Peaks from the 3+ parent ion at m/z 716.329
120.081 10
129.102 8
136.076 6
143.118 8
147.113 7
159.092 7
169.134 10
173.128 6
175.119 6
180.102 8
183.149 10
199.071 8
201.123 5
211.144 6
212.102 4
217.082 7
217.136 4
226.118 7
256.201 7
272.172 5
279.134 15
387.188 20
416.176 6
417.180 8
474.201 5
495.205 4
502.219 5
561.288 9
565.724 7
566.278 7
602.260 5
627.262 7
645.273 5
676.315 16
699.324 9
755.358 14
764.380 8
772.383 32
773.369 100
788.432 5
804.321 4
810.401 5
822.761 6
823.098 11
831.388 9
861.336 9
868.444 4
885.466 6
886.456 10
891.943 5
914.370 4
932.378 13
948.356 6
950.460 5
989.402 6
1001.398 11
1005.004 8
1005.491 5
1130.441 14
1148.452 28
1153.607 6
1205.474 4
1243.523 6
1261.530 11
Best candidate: SPSMAQDSGASELLPN(deam)GDLEK
Estimated confidence: 98%
Mods: deamidation on N16 | Elemental formula: C88H143N23O37S | Explained intensity: 54% | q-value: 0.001 | From protein: DNA (cytosine-5)-methyltransferase 3A (DNMT3A, Q9Y6K1) | Protein positions: 75-95 | Organism: Homo sapiens | Neutral mass: 2145.965 Da | Stretches of unproven order: S1-A5, D7-S8, S11-E12, G17-E20
Peak assignments:
y1 147.11
y5 561.29
y6 676.32
y7 773.37
y7++ 387.19
y8 886.46
b5 474.20
b6 602.26
b8 804.32
b9 861.34
b10 932.38
b12 1148.45
b13 1261.53
y1-H2O 129.10
y7-H2O 755.36
y8-H2O 868.44
b10-H2O 914.37
b11-H2O 1001.40
b12-H2O 1130.44
b13-H2O 1243.52
int(LP-CO) 183.15
int(SE-H2O) 199.07
int(LP) 211.14
int(SE) 217.08
int(PN(deam)GDLE) 627.26

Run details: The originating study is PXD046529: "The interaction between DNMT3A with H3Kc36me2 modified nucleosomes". Sample origin: Homo sapiens. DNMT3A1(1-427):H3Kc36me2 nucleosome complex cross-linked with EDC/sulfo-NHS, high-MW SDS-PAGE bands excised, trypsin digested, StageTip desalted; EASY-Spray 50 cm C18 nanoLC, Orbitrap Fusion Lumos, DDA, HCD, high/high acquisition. The enzyme used for digestion was trypsin. Source instrument: Orbitrap Fusion Lumos.